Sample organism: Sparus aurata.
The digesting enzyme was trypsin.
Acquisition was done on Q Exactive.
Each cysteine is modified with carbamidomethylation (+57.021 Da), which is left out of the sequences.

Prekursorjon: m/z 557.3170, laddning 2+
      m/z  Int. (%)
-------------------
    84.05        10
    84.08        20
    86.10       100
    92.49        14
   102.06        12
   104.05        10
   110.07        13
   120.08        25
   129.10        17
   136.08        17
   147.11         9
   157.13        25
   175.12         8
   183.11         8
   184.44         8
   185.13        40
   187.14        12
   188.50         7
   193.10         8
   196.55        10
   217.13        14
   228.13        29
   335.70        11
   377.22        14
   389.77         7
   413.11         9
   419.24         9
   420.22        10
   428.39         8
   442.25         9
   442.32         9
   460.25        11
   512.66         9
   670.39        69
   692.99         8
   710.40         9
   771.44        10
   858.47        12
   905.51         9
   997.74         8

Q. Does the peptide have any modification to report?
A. No.

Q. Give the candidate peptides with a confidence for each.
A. LAASTPLSPTR, confident, 99%

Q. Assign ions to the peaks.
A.
175.12 y1
460.25 y4
670.39 y6
335.70 y6++
771.44 y7
858.47 y8
185.13 b2
377.22 y7-H2O++
157.13 a2
86.10 immonium L/I

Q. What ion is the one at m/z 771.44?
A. Ion: y7. m/z: 771.44. Corresponds to the last 7 residues (TPLSPTR), charge 1+.

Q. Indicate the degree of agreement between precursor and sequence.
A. The error is +0.4 ppm relative to the theoretical m/z of 557.3168.

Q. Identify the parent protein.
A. Lamin B2 (LMNB2, A0A671Y1Y3), residues 41 to 51.